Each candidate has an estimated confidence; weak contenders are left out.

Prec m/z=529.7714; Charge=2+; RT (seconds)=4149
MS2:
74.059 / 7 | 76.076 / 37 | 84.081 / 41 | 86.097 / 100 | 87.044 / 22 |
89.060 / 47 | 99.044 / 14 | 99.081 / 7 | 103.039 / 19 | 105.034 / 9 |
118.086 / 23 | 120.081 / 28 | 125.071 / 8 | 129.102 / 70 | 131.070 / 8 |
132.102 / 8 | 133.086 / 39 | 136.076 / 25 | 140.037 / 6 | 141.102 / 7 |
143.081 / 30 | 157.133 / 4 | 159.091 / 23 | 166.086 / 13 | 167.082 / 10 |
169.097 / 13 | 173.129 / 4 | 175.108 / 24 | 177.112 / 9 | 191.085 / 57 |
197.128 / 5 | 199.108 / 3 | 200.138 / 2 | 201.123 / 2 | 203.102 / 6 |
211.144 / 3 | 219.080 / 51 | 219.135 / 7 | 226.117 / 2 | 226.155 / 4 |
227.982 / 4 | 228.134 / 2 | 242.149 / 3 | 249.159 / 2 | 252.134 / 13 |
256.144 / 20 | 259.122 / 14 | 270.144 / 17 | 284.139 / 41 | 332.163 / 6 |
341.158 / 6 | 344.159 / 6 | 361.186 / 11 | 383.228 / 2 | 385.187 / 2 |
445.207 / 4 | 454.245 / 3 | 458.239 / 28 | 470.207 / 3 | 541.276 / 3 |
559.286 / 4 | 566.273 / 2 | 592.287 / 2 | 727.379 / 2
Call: SMLPATPWGV
Certainty: almost certain, 99%
Runners-up: none
Mods: none; Monoisotopic mass: 1057.5267 Da; Cleavages seen: 7 of 9; Stretches of unproven order: S1-M2, P4-A5
Ion assignments: 118.09 = y1 +V, 175.11 = y2 +G, 361.19 = y3 +W, 458.24 = y4 +P, 559.29 = y5 +T, 727.38 = y7 +PA, 219.08 = b2 +SM, 332.16 = b3 +L, 541.28 = y5-H2O, 191.09 = a2, 252.13 = internal PAT-H2O, 270.14 = internal PAT, 341.16 = internal PWG, 383.23 = internal LPAT, 385.19 = internal TPW, 74.06 = imm. T, 86.10 = imm. L/I, 159.09 = imm. W

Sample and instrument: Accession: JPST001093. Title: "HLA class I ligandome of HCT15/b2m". Species sampled: Homo sapiens. No protease digestion was performed before the peptides were measured. The measurements were made on Q Exactive.